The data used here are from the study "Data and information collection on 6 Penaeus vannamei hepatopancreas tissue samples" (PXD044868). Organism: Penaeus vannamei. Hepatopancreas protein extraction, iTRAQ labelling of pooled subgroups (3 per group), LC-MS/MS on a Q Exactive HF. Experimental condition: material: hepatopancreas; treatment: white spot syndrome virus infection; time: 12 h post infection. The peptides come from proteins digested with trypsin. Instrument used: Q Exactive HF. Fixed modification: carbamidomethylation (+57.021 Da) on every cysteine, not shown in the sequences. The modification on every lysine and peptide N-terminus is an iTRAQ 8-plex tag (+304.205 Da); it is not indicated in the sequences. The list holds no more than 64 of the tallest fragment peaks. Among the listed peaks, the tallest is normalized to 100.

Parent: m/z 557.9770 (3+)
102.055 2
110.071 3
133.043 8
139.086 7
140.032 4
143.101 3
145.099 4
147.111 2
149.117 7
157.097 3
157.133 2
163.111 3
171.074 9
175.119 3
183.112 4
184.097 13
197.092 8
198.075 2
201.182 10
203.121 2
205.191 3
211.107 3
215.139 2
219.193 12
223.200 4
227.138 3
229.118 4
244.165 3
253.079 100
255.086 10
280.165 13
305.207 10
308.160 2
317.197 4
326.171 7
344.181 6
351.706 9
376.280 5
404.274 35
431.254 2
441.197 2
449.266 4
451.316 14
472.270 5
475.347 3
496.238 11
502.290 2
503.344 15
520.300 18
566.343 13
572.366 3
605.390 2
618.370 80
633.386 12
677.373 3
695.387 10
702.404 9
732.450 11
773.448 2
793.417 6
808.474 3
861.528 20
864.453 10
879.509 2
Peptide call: GSALCALEDK
Confidence in the match: 0.99
Runners-up: nothing close
Modifications: only the fixed ones
Calculated mass: 1670.9123 Da
From protein: Elongation factor Tu (C7M84_023238, A0A3R7QM95)
Location: 219-228
Taxon: Penaeus vannamei
Measured neutral mass: 1670.909 Da
Order not fixed by the main ion series: G1-S2
Matched peaks: imm. E 102.055; imm. C(cam) 133.043; b2-H2O 431.254; b2 449.266; y1 451.316; b3-H2O 502.290; b3 520.300; y2 566.343; a4 605.390; b4 633.386; y3-H2O 677.373; y3 695.387; b5 793.417; y4 808.474; b6 864.453; y5 879.509